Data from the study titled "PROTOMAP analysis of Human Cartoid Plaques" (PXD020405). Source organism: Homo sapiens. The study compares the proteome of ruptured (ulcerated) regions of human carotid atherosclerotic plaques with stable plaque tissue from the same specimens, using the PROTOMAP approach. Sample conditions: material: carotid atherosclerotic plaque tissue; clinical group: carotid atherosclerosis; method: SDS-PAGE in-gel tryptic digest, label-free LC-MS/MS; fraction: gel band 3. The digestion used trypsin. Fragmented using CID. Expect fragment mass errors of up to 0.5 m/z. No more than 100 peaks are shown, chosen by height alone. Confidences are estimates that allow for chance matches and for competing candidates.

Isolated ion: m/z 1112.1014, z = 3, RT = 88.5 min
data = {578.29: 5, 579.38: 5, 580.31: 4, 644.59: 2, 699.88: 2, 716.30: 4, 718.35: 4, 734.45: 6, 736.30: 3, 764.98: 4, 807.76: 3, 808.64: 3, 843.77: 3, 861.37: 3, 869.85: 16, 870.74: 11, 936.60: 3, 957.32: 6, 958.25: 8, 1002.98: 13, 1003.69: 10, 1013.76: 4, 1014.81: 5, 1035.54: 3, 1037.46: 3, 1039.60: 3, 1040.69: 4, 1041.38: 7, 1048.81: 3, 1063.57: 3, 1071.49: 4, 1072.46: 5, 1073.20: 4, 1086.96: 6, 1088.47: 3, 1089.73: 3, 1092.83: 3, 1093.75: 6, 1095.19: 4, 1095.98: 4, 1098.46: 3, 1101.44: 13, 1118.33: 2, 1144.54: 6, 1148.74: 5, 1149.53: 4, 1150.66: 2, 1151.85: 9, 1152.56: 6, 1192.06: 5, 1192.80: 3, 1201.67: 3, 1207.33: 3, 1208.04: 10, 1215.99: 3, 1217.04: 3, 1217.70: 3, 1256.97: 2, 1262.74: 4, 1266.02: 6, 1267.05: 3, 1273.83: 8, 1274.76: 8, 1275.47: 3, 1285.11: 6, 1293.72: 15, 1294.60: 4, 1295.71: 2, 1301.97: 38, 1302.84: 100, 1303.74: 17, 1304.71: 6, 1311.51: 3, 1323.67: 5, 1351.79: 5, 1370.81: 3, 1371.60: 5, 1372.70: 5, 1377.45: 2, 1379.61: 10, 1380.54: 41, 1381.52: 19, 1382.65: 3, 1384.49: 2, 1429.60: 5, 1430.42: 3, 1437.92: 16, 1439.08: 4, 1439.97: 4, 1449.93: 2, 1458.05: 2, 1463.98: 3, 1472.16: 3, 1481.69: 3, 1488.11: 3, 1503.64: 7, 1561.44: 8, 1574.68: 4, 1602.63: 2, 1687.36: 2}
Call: none found
Neutral mass: 3333.282 Da